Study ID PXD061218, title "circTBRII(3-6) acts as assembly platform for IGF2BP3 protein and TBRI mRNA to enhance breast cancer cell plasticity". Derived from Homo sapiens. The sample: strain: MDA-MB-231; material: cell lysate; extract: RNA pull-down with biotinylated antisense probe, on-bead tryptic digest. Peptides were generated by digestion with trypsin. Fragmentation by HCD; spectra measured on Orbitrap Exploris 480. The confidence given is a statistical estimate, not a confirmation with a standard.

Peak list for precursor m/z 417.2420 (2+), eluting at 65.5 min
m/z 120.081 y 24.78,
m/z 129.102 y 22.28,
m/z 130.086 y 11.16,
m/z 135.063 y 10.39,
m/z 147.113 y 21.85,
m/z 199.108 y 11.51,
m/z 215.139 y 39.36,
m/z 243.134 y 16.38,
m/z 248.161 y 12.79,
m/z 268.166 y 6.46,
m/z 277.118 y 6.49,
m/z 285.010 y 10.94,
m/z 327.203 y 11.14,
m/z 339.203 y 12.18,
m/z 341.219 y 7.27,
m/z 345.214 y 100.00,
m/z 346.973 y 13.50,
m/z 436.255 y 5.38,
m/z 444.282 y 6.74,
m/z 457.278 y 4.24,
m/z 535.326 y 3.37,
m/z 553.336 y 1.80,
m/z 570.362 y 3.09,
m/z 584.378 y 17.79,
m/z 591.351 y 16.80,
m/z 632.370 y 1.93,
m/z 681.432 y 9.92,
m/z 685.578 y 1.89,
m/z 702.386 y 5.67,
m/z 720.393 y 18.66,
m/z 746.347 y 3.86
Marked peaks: 147.113 (y(1) +K), 248.161 (y(2) +T), 345.214 (y(3) +P), 444.282 (y(4) +V), 591.351 (y(5) +F), 720.393 (y(6) +E), 243.134 (b(2) +IE), 129.102 (y(1)-H2O), 130.086 (y(1)-NH3), 327.203 (y(3)-H2O), 702.386 (y(6)-H2O), 215.139 (a(2)), 199.108 (internal PT), 277.118 (internal EF), 120.081 (imm F)
Suggested sequence: IEFVPTK - high
Modifications: none
Molecular formula: C40H64N8O11
Theoretical neutral mass: 832.4695 Da
Precursor error: -0.0 ppm
Share of listed intensity explained: 74%
Bond coverage: 6 of 6
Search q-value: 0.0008
Source protein: Acetyl-CoA carboxylase 1 (ACACA, Q13085)
Protein's organism: Homo sapiens
Peptide ends: one end was not made by the enzyme